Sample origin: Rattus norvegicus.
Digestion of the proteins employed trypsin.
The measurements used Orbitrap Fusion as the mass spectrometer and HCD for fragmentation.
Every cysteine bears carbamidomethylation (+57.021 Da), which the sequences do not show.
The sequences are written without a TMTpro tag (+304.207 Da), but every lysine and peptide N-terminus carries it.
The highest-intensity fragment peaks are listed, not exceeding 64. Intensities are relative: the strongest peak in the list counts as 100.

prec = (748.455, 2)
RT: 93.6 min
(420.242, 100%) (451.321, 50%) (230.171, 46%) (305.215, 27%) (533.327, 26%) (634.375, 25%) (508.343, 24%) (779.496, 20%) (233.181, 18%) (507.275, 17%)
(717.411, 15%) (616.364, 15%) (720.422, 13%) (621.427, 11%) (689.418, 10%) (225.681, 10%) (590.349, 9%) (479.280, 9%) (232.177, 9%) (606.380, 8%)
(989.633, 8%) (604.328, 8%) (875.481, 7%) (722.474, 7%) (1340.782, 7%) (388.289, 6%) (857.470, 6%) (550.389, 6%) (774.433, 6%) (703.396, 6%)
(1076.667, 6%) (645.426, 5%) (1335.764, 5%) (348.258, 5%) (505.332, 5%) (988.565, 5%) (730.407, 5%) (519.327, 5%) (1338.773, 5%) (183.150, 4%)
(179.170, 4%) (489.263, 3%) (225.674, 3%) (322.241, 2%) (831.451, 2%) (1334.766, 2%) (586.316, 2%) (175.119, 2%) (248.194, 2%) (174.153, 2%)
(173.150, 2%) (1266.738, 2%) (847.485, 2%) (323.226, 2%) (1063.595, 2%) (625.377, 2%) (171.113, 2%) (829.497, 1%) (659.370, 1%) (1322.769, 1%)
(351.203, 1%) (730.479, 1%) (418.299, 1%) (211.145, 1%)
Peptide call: DSPIGTLGK
ID confidence: near certain
Theoretical neutral mass: 1494.8903 Da | Matched intensity: 56% | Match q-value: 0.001 | Source protein: Microtubule crosslinking factor 1 (Mtcl1, A0A8I6AVZ7) | Residues: 910-918 | Organism: Rattus norvegicus | Observed mass: 1494.895 Da | Residues the ladder does not order: none
Peak identities:
451.321 y1+
508.343 y2+
621.427 y3+
722.474 y4+
779.496 y5+
989.633 y7+
1076.667 y8+
420.242 b1+
507.275 b2+
604.328 b3+
717.411 b4+
774.433 b5+
875.481 b6+
988.565 b7+
489.263 b2-H2O+
586.316 b3-H2O+
857.470 b6-H2O+
479.280 a2+
689.418 a4+
847.485 a6+
171.113 int IG
183.150 int PI-CO
211.145 int PI
305.215 cleaved tag